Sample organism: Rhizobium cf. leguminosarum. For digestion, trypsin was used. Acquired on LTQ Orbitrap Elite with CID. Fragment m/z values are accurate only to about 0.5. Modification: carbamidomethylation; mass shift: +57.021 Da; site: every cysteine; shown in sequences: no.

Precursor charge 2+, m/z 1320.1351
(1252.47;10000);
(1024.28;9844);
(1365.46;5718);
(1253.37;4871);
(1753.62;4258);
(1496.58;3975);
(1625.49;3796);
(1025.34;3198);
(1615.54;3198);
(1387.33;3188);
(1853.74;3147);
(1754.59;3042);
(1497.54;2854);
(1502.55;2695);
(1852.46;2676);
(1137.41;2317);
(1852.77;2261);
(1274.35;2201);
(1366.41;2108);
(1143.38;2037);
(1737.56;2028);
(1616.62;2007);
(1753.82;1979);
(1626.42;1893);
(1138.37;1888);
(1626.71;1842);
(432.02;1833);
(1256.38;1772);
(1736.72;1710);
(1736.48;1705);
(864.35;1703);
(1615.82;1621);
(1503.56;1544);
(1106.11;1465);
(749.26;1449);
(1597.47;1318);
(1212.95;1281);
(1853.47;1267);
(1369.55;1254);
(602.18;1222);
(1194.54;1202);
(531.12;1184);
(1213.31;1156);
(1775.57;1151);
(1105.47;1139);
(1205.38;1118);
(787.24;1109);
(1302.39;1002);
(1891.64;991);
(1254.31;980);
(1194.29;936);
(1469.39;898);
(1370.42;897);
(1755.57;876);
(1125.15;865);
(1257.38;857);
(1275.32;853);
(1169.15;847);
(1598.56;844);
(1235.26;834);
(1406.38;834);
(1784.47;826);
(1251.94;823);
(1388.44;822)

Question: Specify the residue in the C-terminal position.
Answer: R, that is, arginine.

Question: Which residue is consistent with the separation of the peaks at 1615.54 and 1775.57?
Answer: The two peaks differ by 160.03; this matches cysteine (C) with carbamidomethylation, residue mass 160.03.

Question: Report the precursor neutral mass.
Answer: 2638.256 Da [(m/z − 1.00728) × 2].

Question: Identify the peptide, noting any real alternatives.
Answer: ITSEGLGEVQEMIDICDFAVGLSR
Certainty: 0.99

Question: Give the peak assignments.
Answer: 432.02 = y4, 531.12 = y5, 602.18 = y6, 749.26 = y7, 864.35 = y8, 1024.28 = y9, 1137.41 = y10, 1252.47 = y11, 1365.46 = y12, 1496.58 = y13, 1625.49 = y14, 1753.62 = y15, 1852.46 = y16, 1212.95 = y22++, 787.24 = b8, 1143.38 = b11, 1274.35 = b12, 1387.33 = b13, 1502.55 = b14, 1615.54 = b15, 1775.57 = b16, 1256.38 = b12-H2O, 1369.55 = b13-H2O, 1597.47 = b15-H2O, 1025.34 = y9 iso1, 1138.37 = y10 iso1, 1253.37 = y11 iso1, 1275.32 = b12 iso1, 1366.41 = y12 iso1, 1388.44 = b13 iso1, 1497.54 = y13 iso1, 1503.56 = b14 iso1, 1626.42 = y14 iso1

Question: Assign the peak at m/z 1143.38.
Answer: The identity of the m/z 1143.38 peak is b11: the first 11 residues (ITSEGLGEVQE), charge 1+.

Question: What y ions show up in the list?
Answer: y4, y5, y6, y7, y8, y9, y10, y11, y12, y13, y14, y15, y16 and y22.

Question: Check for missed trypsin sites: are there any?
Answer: None were missed.

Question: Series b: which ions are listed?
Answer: b8, b11, b12, b13, b14, b15 and b16.